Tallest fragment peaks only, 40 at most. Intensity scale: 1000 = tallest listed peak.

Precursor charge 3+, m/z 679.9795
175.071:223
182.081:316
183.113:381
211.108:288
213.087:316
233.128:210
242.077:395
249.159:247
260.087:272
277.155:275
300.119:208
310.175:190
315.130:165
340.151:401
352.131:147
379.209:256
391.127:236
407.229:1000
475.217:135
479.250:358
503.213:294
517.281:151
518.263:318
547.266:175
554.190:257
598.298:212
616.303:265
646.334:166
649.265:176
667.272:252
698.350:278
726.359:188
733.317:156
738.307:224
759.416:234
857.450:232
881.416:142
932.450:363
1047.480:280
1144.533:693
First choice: DSGMYLVQPDSFYQPYK
Confidence: very high
Also possible: none close
Elemental formula: C94H132N20O29S; Precursor mass error: -1.1 ppm; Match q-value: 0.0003; Residues the ladder does not order: D1-G3, V7-Q8, S11-F12, Y13-Q14, Y16-K17
Peak labels: y2 310.175; y3 407.229; y5 698.350; y7 932.450; y8 1047.480; y9 1144.533; b3 260.087; b4 391.127; b5 554.190; b6 667.272; y4-17 518.263; y14-17^2+ 881.416; b3-18 242.077; b6-18 649.265; a2 175.071; PD internal 213.087; YL-28 internal 249.159; YL internal 277.155; PDS internal 300.119; GMY internal 352.131; PDSFYQ internal 738.307

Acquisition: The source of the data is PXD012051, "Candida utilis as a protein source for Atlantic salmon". Organism(s): Salmo salar. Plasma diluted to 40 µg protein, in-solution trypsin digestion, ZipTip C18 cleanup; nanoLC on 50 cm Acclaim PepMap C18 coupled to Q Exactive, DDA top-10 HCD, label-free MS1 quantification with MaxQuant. The sample: material: blood plasma. Proteolysis was carried out with trypsin. Which instrument? Q Exactive.